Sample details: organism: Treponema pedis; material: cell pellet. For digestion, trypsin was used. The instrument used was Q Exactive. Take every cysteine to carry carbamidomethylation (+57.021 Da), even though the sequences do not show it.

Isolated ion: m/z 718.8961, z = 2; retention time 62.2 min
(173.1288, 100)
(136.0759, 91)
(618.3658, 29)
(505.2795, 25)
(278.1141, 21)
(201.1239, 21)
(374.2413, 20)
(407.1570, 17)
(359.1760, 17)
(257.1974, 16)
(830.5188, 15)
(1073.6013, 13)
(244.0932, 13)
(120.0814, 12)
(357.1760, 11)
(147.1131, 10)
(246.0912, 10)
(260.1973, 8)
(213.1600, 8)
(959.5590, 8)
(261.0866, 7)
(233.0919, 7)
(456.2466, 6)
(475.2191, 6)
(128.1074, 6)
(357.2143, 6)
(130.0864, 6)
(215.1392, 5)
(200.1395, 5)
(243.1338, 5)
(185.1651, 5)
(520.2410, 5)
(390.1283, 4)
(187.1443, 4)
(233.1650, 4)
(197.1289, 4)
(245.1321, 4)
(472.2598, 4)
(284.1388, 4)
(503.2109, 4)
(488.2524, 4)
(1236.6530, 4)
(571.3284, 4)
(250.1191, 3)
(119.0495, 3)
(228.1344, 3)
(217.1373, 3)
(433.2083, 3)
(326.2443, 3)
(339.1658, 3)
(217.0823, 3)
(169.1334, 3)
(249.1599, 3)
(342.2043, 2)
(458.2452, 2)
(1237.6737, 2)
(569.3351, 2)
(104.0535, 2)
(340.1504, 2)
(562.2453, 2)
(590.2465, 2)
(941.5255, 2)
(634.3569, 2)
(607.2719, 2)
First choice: SIYNELVLMNLK
Confidence: 99%
Mods: none; Formula: C65H109N15O19S; Precursor error: +2.2 ppm; Explained intensity: 82%; Precursor neutral mass: 1435.778 Da
Assigned peaks:
104.0535: imm. M
130.0864: y1-NH3
136.0759: imm. Y
147.1131: y1
173.1288: a2
185.1651: int(LV-CO)
200.1395: int(NL-CO)
201.1239: b2
213.1600: int(LV)
215.1392: int(EL-CO)
217.1373: int(LM-CO)
228.1344: int(NL)
243.1338: int(EL)
244.0932: int(NE)
245.1321: int(LM)
246.0912: int(MN)
250.1191: int(YN-CO)
260.1973: y2
278.1141: int(YN)
326.2443: int(LVL)
339.1658: int(NEL-H2O)
342.2043: int(ELV)
357.1760: int(NEL)
357.2143: y3-NH3
359.1760: int(LMN)
374.2413: y3
407.1570: int(YNE)
456.2466: int(NELV)
458.2452: int(VLMN)
472.2598: int(LMNL)
488.2524: y4-NH3
505.2795: y4
520.2410: int(IYNE)
590.2465: b5-NH3
607.2719: b5
618.3658: y5
830.5188: y7
959.5590: y8
1073.6013: y9
1236.6530: y10